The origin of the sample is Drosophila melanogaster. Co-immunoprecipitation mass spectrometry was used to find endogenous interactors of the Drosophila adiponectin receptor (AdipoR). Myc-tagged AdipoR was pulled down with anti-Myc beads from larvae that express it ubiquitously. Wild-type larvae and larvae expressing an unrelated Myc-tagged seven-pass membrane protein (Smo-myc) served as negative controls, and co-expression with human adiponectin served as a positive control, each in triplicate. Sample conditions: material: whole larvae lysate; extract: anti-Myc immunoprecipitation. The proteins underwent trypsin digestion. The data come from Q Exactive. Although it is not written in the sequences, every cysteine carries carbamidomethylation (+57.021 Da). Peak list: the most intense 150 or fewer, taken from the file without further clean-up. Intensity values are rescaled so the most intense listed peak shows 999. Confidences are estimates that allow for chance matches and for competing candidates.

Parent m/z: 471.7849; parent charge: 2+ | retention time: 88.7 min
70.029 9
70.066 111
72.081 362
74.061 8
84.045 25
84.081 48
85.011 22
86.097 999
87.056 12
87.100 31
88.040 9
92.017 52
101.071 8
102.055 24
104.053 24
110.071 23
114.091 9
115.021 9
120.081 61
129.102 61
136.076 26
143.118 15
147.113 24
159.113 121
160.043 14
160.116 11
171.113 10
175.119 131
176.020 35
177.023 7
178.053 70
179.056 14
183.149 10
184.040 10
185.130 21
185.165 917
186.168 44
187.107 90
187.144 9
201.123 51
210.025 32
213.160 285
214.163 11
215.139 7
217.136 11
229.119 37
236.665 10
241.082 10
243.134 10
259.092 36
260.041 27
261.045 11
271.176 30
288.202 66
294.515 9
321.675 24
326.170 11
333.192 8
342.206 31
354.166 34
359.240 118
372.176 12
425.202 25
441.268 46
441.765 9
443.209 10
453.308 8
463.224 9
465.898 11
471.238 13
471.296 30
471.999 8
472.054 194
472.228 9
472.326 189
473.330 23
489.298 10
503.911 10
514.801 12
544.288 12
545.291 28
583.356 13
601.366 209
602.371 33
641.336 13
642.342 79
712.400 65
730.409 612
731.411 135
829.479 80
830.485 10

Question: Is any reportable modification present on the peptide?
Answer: Modifications to report: none.

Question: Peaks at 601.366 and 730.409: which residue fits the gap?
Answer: gap=129.043; residue=glutamate (E); residue mass=129.043

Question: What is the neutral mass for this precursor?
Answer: 941.555 Da. Working: subtract the proton mass 1.00728 from the m/z, then multiply by 2.

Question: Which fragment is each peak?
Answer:
- y1 +R, 175.12
- y2 +L, 288.20
- y3 +A, 359.24
- y4++ +L, 236.67
- y5 +E, 601.37
- y6 +E, 730.41
- y7 +V, 829.48
- b2 +LV, 213.16
- b3 +E, 342.21
- y2-NH3, 271.18
- y5-H2O, 583.36
- y6-H2O, 712.40
- a2, 185.17
- LA internal, 185.13
- VE-CO internal, 201.12
- EL-CO internal, 215.14
- VE internal, 229.12
- EE-H2O internal, 241.08
- EL internal, 243.13
- EE internal, 259.09
- EEL-H2O internal, 354.17
- EEL internal, 372.18
- imm(V), 72.08
- imm(E-H2O), 84.05
- imm(L/I), 86.10
- imm(E), 102.06
- imm(L/I) iso1, 87.10
- a2 iso1, 186.17
- b2 iso1, 214.16
- y5 iso1, 602.37
- y6 iso1, 731.41
- y7 iso1, 830.49

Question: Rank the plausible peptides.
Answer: {"LVEELALR": "99%"}

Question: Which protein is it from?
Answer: Isoform Short of Cytochrome P450 4d1 (Cyp4d1, P33269-2), residues 149 to 156; it is shared, with other genes numbering 2.

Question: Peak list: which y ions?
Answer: y1, y2, y3, y4, y5, y6 and y7.